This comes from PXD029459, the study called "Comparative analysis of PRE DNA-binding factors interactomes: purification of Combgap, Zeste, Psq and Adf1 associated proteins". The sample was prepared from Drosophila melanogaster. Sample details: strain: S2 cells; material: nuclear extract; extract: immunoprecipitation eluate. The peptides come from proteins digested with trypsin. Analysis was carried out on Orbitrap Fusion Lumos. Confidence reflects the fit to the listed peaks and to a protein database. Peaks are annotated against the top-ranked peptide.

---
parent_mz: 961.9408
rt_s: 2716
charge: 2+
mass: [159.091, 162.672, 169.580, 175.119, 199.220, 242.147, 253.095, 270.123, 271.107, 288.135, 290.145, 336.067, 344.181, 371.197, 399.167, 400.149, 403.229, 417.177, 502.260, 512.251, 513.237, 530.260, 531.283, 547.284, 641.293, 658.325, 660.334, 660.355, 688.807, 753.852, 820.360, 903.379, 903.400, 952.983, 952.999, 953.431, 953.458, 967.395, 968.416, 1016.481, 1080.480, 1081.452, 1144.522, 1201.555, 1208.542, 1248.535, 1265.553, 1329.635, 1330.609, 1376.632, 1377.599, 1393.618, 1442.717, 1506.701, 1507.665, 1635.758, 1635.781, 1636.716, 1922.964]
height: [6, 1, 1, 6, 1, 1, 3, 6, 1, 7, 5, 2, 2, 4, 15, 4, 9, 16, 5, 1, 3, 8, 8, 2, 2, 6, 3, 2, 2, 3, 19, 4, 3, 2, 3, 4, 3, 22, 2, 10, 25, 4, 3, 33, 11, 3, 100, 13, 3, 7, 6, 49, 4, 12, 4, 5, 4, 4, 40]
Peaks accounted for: y1 +R at 175.119, y2 +D at 290.145, y3 +L at 403.229, y4 +Q at 531.283, y5 +E at 660.334, y6 +C[Carbamidomethyl] at 820.360, y7 +M[Oxidation] at 967.395, y8 +L at 1080.480, y9 +Q at 1208.542, y10 +G at 1265.553, y11 +Q at 1393.618, y12 +L at 1506.701, y12^2 at 753.852, y13 +E at 1635.758, b2 +WT at 288.135, b3 +E at 417.177, b4 +L at 530.260, b5 +Q at 658.325, y7-64 at 903.400, y8-64 at 1016.481, y10-64 at 1201.555, y10-17 at 1248.535, y11-17^2 at 688.807, b2-18 at 270.123, b3-18 at 399.167, b4-18 at 512.251, b5-17 at 641.293, precursor-17^2 at 953.431, int(TEL) at 344.181, immonium W at 159.091
Best candidate: WTELQGQLM[Oxidation]C[Carbamidomethyl]EQLDR, probability 99%
Modifications: oxidation on M9 and carbamidomethylation on C10 | Formula: C80H127N23O28S2 | Intensity explained: 75% | Bonds covered: 13 of 14 | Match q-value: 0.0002 | Protein: Ferrochelatase, mitochondrial (FeCh, Q9V9S8) | Position in protein: 95-109 | Organism: Drosophila melanogaster